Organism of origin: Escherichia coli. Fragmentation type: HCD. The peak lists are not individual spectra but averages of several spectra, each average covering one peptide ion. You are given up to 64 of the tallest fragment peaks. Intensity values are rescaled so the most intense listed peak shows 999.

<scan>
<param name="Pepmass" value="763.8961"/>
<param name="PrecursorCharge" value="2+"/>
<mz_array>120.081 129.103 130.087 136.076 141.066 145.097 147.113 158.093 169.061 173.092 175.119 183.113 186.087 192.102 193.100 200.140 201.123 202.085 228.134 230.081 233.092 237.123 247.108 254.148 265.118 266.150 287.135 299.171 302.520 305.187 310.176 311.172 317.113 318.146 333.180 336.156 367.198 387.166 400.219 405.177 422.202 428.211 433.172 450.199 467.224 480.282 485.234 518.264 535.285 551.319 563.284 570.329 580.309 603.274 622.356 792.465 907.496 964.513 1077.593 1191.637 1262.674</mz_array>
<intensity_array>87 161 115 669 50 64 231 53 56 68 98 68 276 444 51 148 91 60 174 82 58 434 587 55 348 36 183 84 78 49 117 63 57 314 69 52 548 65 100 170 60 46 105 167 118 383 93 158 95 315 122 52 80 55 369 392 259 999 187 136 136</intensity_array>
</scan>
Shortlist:
#1 YTANLGN[+0.9840]GIAAIGYK, probability 99%
Mods: deamidation on N7; Chemical formula: C69H107N17O22; Monoisotopic mass: 1525.7777 Da
Fragment assignments: 129.103 [y1-18], 130.087 [y1-17], 136.076 [immonium Y], 145.097 [internal TA-28], 147.113 [y1], 158.093 [internal AN-28], 173.092 [internal TA], 186.087 [internal AN], 200.140 [internal NL-28], 228.134 [internal NL], 230.081 [internal GN[+0.9840]G], 237.123 [a2], 247.108 [b2-18], 265.118 [b2], 287.135 [internal TAN], 299.171 [internal ANL], 310.176 [y2], 318.146 [b3-18], 336.156 [b3], 367.198 [y3], 400.219 [internal TANL], 422.202 [a4], 433.172 [b4-17], 450.199 [b4], 480.282 [y4], 535.285 [a5], 551.319 [y5], 563.284 [b5], 603.274 [b6-17], 622.356 [y6], 792.465 [y8], 907.496 [y9], 964.513 [y10], 1077.593 [y11], 1191.637 [y12], 1262.674 [y13]